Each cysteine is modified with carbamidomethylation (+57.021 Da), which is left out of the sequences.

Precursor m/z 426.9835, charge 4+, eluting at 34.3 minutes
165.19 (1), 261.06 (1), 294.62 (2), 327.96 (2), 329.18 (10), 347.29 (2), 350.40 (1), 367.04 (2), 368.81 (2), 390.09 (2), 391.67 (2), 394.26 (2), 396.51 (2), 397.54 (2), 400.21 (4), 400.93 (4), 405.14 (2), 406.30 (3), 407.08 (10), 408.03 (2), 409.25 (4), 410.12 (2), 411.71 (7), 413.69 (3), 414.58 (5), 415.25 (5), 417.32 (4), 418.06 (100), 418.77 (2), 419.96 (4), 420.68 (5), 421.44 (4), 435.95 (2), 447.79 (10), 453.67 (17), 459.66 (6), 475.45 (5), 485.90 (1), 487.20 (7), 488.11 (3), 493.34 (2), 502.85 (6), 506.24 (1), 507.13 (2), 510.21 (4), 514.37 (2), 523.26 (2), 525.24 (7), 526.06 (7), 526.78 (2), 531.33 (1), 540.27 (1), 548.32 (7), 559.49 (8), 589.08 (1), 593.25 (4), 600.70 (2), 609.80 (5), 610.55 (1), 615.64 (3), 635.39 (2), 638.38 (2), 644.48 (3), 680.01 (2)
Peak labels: 329.18 y_3 +PGR, 400.21 y_4 +A, 487.20 y_5 +S, 510.21 b_5, 638.38 b_6 +K, 502.85 b_10 2+, 559.49 b_11 2+ +L, 407.08 b_12 3+ +T, 453.67 b_14-H2O 3+
Best hit: RAPGQKPGPDLTSAPGR
Confidence: very high
Alternative assignments: n/a
Modified residues: none
Molecular formula: C72H121N25O23
Intensity explained: 21%
From protein: Rabphilin-3A (Rph3a, P47709)
Residues: 207-223
Residues the ladder does not order: R1-Q5, P7-D10, P15-R17

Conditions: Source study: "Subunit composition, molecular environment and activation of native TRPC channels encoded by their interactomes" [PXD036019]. The study covers Mus musculus and Rattus norvegicus. Experimental condition: material: brain plasma membrane-enriched fraction; extract: solubilised in ComplexioLyte CL-91. The proteins underwent trypsin digestion. Fragment m/z values are accurate only to about 0.5.